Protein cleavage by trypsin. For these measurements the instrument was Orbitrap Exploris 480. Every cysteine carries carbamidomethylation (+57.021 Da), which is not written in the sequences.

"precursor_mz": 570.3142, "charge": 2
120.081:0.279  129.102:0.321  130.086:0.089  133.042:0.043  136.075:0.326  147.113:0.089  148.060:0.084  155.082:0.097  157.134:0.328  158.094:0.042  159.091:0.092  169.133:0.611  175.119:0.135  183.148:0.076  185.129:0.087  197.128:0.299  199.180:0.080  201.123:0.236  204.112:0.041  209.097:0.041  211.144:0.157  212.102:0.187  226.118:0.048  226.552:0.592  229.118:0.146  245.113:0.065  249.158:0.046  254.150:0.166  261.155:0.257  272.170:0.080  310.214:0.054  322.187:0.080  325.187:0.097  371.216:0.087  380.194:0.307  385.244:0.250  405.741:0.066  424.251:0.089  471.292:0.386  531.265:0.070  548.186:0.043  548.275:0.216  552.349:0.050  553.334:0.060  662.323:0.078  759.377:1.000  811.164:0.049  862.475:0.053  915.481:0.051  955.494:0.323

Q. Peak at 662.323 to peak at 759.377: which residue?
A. They sit 97.054 apart, and that matches proline (P) (residue mass 97.053).

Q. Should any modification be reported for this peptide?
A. No modification to report.

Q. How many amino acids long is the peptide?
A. 10 residues long.

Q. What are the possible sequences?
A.
1. AIPVPNPEFR (very high)

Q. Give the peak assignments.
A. 759.377 y6, 157.134 a2, 955.494 y8, 380.194 y6²⁺, 120.081 imm F, 548.275 y4, 175.119 y1, 185.129 b2, 322.187 y2, 662.323 y5, 531.265 y4-NH3, 310.214 int IPV, 158.094 y1-NH3